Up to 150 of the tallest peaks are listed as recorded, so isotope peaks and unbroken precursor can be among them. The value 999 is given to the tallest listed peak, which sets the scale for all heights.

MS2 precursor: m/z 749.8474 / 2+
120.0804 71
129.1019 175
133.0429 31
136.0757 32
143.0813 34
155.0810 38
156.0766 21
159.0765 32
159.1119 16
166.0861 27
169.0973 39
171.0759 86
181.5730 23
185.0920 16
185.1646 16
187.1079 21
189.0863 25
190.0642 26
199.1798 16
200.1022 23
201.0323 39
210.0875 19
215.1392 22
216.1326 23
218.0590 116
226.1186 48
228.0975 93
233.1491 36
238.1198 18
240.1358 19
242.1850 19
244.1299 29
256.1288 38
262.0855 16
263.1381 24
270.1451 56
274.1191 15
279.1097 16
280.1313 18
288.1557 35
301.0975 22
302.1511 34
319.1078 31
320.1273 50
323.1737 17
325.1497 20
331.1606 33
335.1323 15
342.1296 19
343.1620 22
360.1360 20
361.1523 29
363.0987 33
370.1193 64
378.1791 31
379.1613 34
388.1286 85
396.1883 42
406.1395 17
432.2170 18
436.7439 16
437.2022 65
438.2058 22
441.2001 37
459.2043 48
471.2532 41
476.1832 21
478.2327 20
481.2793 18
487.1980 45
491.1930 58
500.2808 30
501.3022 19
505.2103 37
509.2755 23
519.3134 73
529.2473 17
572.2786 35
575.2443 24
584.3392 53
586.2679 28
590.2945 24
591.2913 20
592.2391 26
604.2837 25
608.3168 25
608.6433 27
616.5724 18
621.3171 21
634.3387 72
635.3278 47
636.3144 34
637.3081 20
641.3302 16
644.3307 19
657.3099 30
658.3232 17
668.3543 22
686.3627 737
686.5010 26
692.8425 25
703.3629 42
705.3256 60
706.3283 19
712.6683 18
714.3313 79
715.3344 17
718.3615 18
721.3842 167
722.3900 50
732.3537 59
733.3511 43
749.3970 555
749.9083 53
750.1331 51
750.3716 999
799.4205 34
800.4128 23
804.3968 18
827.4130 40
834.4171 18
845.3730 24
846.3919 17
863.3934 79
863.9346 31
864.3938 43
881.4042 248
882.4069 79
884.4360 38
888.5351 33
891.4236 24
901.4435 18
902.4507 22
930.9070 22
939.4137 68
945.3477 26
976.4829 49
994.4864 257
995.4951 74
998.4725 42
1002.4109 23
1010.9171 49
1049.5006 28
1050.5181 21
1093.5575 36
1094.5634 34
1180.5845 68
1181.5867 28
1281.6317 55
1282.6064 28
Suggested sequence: GC(+57.02)TSVIC(+57.02)SDKTGTL
Conf.: almost certain, 99%
Chemical formula: C59H103N17O24S2
Calculated mass: 1497.6803 Da
Matched intensity: 25%
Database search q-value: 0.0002
Precursor neutral mass: 1497.680 Da
Order not shown by the fragments: G1-C2, C7-S8, K10-G12, T13-L14
Assignments:
233.1491	y2
519.3134	y5
634.3387	y6
881.4042	y8
441.2001	y8^2
994.4864	y9
1093.5575	y10
1180.5845	y11
1281.6317	y12
218.0590	b2
319.1078	b3
406.1395	b4
505.2103	b5
215.1392	y2-H2O
501.3022	y5-H2O
703.3629	y7-H2O
863.3934	y8-H2O
976.4829	y9-H2O
301.0975	b3-H2O
388.1286	b4-H2O
487.1980	b5-H2O
190.0642	a2
270.1451	internal TSV-H2O
288.1557	internal TSV
331.1606	internal SDK
361.1523	internal IC(+57.02)S
363.0987	internal C(+57.02)SD
476.1832	internal IC(+57.02)SD
491.1930	internal C(+57.02)SDK
133.0429	immonium C(cam)
864.3938	y8-H2O iso1
882.4069	y8 iso1
995.4951	y9 iso1
1094.5634	y10 iso1
1181.5867	y11 iso1

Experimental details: Sample species: Homo sapiens. The proteins underwent chymotrypsin digestion. Which instrument and fragmentation? Orbitrap Eclipse and HCD.